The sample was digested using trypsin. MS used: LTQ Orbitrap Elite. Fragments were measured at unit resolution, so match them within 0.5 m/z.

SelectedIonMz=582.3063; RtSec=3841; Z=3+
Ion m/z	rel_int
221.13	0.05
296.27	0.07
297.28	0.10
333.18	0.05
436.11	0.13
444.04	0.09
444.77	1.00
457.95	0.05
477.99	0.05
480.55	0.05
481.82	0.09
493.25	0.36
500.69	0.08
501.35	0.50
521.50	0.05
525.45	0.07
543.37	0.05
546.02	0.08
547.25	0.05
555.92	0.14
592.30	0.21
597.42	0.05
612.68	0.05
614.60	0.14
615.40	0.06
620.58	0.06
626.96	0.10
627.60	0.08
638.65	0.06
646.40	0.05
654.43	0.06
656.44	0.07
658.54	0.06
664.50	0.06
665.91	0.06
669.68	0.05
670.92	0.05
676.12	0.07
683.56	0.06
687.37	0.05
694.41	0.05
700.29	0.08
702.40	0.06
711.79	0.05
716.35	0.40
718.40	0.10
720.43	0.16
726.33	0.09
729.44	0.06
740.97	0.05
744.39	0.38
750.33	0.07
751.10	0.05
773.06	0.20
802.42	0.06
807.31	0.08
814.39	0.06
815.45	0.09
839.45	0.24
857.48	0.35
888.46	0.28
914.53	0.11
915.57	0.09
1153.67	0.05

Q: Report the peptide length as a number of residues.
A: Its length is 16 residues.

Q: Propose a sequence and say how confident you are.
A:
1. VTLPDAFLPAQVC(+57.02)SAR 0.99

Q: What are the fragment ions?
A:
mz,ion
333.18,y(3)
493.25,y(4)
592.30,y(5)
720.43,y(6)
888.46,y(8)
444.77,y(8)^2+
501.35,y(9)^2+
716.35,y(13)^2+
773.06,y(14)^2+
597.42,b(6)
744.39,b(7)
857.48,b(8)
1153.67,b(11)
626.96,b(12)^2+
702.40,y(6)-H2O
296.27,b(3)-H2O
726.33,b(7)-H2O
839.45,b(8)-H2O

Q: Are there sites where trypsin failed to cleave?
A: No, none.